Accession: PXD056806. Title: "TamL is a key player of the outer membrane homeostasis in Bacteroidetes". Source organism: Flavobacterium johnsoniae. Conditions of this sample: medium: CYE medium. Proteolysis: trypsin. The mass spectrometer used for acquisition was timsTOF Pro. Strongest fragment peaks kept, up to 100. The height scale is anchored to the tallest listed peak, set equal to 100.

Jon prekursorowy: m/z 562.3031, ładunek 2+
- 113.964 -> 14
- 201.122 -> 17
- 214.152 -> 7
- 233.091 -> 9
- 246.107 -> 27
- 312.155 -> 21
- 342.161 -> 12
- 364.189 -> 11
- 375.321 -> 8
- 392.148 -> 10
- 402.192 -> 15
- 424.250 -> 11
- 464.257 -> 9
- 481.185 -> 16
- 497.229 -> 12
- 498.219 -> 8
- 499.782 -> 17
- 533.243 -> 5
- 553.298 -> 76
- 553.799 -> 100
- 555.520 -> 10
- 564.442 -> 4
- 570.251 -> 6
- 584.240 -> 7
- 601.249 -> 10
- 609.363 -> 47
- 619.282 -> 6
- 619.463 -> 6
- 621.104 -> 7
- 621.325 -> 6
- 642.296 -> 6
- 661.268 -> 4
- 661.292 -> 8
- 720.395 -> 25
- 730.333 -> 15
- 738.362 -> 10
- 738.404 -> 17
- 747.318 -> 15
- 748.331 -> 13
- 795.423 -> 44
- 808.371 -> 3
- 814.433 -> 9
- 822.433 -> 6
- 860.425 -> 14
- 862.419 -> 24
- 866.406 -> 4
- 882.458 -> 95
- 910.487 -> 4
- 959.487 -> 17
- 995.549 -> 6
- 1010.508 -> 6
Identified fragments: y5 at 609.363, y6 +E at 738.404, y7 +G at 795.423, y8 +S at 882.458, y9 +L at 995.549, y6-H2O at 720.395, b3-NH3 at 312.155, b5-H2O at 497.229, b5-NH3 at 498.219, b6-NH3 at 661.292, b8-H2O at 860.425, b9-H2O at 959.487, a2 at 214.152, precursor-H2O(2+) at 553.298, precursor-NH3(2+) at 553.799, int LS at 201.122, int YSL at 364.189
Leading candidate: QLSGEYSLVK
Certainty: high, 99%
PTMs: none; Molecular formula: C50H82N12O17; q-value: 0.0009